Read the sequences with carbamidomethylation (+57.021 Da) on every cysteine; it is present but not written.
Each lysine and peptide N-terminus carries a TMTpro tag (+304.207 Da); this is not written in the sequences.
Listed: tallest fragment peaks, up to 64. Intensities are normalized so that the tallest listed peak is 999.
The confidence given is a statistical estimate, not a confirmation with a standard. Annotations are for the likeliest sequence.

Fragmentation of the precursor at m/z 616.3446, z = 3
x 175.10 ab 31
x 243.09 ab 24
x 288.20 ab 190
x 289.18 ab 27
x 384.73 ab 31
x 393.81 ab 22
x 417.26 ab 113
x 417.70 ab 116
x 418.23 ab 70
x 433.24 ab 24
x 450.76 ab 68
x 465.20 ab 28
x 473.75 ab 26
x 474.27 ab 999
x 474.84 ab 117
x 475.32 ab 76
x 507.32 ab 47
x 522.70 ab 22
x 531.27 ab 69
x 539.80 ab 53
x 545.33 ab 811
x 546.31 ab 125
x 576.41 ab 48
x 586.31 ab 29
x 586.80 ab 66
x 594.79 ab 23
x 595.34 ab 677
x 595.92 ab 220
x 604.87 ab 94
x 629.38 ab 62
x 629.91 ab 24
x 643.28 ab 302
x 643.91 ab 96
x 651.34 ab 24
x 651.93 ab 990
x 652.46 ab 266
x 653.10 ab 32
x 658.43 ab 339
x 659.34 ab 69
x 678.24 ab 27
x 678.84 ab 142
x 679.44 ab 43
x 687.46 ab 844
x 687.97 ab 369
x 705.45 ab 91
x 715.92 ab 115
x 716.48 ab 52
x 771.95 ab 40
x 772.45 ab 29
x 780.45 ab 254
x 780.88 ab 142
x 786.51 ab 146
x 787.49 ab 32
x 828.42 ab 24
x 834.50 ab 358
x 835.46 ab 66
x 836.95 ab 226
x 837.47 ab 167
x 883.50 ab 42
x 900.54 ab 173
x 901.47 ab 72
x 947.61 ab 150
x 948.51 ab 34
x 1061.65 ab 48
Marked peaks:
  175.10 y1
  288.20 y2
  417.26 y3
  474.27 y4
  545.33 y5
  658.43 y6
  786.51 y7
  393.81 y7 2+
  900.54 y8
  450.76 y8 2+
  507.32 y9 2+
  576.41 b3
  705.45 b4
  834.50 b5
  947.61 b6
  1061.65 b7
  595.34 b8 2+
  651.93 b9 2+
  780.45 b12 2+
  836.95 b13 2+
  883.50 y8-NH3
  586.31 b8-H2O 2+
  687.46 b10 2+ or b4-H2O
  546.31 y5 iso1
  659.34 y6 iso1
  787.49 y7 iso1
  835.46 b5 iso1
  901.47 y8 iso1
  948.51 b6 iso1
Proposed peptide: LSAEELNQLAGEIR
Certainty: very high
Mods: only the fixed ones
Chemical formula: C73[13C]7H136N20[15N]2O27
Calculated mass: 1846.0121 Da
Precursor error: -0.1 ppm
Share of listed intensity explained: 70%
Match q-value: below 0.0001
Source protein: 1-deoxy-D-xylulose-5-phosphate synthase (dxs, A0A291QIA1)
Protein positions: 16-29
Taxon: Streptomyces formicae
Order not shown by the fragments: L1-A3

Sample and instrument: The sample under study is from Streptomyces formicae. Conditions of this sample: material: whole-cell biomass; medium: SFM agar; time: 5 days growth. Proteolysis was carried out with trypsin. Tandem mass spectra were obtained on Orbitrap Eclipse by means of CID fragmentation. Fragment tolerance: 0.5 m/z.